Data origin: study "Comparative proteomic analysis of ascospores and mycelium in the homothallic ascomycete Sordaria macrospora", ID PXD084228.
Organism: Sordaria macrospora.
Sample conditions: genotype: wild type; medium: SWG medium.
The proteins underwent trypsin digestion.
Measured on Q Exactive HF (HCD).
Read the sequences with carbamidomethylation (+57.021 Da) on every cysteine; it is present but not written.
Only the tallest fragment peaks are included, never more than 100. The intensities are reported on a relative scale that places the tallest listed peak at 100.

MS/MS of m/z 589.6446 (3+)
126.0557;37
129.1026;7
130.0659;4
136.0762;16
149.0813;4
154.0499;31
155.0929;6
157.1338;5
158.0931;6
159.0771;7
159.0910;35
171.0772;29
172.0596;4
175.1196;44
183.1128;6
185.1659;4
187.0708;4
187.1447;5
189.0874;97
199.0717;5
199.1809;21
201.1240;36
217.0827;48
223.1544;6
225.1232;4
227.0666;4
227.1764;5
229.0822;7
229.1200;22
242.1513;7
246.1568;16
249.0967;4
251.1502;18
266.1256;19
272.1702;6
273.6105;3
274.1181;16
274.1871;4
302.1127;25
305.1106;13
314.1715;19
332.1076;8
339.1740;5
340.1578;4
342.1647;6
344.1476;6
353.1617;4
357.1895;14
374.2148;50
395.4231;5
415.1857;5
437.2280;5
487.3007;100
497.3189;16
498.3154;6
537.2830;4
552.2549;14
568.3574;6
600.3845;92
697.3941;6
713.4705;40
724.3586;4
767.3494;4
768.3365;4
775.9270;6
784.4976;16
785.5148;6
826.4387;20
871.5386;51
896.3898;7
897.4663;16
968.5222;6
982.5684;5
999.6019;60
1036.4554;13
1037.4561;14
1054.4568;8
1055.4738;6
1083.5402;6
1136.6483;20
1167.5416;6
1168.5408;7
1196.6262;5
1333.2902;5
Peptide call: SEDWLHQSALLLQAR
P(correct): 99%
PTMs: none
Elemental formula: C78H123N23O24
Precursor mass error: +0.5 ppm
Bond coverage: 12 of 14
Neutral mass: 1765.912 Da
Fragment annotation: [(158.0931, "y1-NH3"), (159.0771, "internal-SA"), (159.0910, "imm. W"), (175.1196, "y1"), (189.0874, "a2"), (199.0717, "b2-H2O"), (199.1809, "internal-LL-CO"), (217.0827, "b2"), (223.1544, "internal-LH-CO"), (227.1764, "internal-LL"), (242.1513, "internal-LQ"), (246.1568, "y2"), (251.1502, "internal-LH"), (266.1256, "internal-HQ"), (274.1181, "internal-DW-CO"), (302.1127, "internal-DW"), (332.1076, "b3"), (357.1895, "y3-NH3"), (374.2148, "y3"), (437.2280, "internal-WLH"), (487.3007, "y4"), (552.2549, "internal-DWLH"), (600.3845, "y5"), (713.4705, "y6"), (768.3365, "b6"), (775.9270, "y13²⁺"), (784.4976, "y7"), (871.5386, "y8"), (896.3898, "b7"), (982.5684, "y9-NH3"), (999.6019, "y9"), (1036.4554, "b9-H2O"), (1037.4561, "b9-H2O 13C"), (1054.4568, "b9"), (1136.6483, "y10"), (1167.5416, "b10"), (1168.5408, "b10 13C")]